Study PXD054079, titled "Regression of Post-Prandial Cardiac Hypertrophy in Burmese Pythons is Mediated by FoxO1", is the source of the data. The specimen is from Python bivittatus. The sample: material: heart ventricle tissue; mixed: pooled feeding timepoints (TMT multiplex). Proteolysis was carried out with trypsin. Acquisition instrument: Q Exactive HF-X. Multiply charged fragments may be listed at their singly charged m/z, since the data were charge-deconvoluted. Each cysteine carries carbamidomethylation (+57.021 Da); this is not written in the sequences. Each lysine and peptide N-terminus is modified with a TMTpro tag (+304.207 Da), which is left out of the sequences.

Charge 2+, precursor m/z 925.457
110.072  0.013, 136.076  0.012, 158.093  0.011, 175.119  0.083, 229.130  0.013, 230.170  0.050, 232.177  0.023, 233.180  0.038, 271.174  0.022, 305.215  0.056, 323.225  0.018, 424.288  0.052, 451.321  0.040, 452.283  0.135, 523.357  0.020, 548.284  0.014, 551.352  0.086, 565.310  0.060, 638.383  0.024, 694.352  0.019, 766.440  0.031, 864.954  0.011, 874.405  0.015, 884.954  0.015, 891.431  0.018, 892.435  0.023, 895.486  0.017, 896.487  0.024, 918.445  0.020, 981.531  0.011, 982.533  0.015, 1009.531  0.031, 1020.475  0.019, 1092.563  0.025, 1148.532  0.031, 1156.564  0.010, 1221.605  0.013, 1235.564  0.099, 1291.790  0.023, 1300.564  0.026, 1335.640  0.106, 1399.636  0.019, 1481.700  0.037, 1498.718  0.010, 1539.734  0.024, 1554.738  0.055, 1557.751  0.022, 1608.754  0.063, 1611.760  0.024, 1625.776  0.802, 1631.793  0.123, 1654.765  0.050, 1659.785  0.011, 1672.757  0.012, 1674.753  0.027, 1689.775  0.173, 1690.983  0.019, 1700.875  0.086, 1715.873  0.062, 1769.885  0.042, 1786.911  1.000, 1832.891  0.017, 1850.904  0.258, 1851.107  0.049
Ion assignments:
175.119  y_1
565.310  y_4
694.352  y_5
452.283  b_1
551.352  b_2
638.383  b_3
766.440  b_4
895.486  b_5
1009.531  b_6
1156.564  b_7
158.093  y_1-NH3
271.174  y_2-NH3
548.284  y_4-NH3
891.431  y_7-CH4SO
1020.475  y_8-CH4SO
1148.532  y_9-CH4SO
1235.564  y_10-CH4SO
1092.563  b_7-CH4SO
1221.605  b_8-CH4SO
1498.718  b_10-CH4SO
424.288  a_1
523.357  a_2
981.531  a_6
136.076  Y immonium
305.215  tag ion
What it could be:
- FVSQENM[Oxidation]ENYLR 0.90
Calculated mass: 1848.9001 Da
Matched intensity: 21%
Cleavages seen: 9 of 11
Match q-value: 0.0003
From protein: Retinol-binding protein 5 (RBP5, A0A9F2N917)